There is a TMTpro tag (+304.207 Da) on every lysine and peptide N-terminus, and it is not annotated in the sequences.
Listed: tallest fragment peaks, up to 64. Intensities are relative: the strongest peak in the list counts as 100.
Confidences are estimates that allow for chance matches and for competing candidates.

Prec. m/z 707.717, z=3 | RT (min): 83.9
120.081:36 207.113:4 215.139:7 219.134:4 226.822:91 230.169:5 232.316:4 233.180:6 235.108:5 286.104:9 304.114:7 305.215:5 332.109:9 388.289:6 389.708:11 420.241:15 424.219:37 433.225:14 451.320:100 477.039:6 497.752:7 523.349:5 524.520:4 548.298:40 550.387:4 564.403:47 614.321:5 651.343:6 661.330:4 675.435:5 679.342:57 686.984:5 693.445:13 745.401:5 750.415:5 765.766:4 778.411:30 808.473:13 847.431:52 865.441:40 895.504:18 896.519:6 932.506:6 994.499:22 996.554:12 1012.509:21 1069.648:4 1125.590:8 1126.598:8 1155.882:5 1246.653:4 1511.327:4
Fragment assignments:
y1	451.320
b3	679.342
b5-H2O	847.431
y2	564.403
b5	865.441
b2	548.298
immonium F	120.081
b4	778.411
b6-H2O	994.499
b6	1012.509
y5	895.504
b1	420.241
y4	808.473
y3	693.445
y6	996.554
int. SDE	332.109
int. TSD-H2O	286.104
b7 13C	1126.598
b7	1125.590
int. LT	215.139
int. TSD	304.114
a3	651.343
a4	750.415
y3-H2O	675.435
cleaved tag	305.215
int. SF	235.108
int. SF-CO	207.113
b3-H2O	661.330
Peptide: DQMVSFLTSDEIK 99%
Formula: C81[13C]14H155N17[15N]4O30S
Share of listed intensity explained: 71%
Protein's organism: Bdellovibrio bacteriovorus
Residues whose order the peaks leave open: none

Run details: Sample: Bdellovibrio bacteriovorus HD100. The sample: strain: HD100 and K-12 MG1655; material: cell pellet; genotype: wild type; medium: Ca/HEPES buffer. The proteins underwent trypsin digestion. Acquired on Orbitrap Fusion Lumos.